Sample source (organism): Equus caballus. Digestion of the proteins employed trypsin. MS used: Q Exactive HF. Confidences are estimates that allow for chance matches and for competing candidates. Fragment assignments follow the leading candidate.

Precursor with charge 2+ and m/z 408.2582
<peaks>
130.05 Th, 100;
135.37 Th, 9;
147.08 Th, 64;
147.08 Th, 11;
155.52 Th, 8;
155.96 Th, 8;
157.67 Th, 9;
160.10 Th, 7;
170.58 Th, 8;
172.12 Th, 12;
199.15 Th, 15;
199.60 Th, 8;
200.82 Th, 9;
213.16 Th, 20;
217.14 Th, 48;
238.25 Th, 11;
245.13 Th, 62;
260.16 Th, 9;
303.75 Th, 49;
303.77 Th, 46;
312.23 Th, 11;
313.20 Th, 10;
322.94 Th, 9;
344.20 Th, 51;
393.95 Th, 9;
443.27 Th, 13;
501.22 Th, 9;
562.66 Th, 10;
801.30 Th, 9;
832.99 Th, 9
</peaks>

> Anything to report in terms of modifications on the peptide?
Nope.

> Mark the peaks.
y1 at 147.08; y2 at 260.16; b2 at 245.13; b3 at 344.20; b4 at 443.27; y1-17 at 130.05; a2 at 217.14; VV internal at 199.15; LV internal at 213.16; LVV internal at 312.23

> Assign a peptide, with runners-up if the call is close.
MLVVLLQ (secure)

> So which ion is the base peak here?
m/z 130.05 corresponds to y1-17, i.e. the last residue (Q), charge 1+ after loss of ammonia.

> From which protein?
Annexin (ANXA6, F6W787), residues 157 to 163 (not unique: other genes encoding it, 2).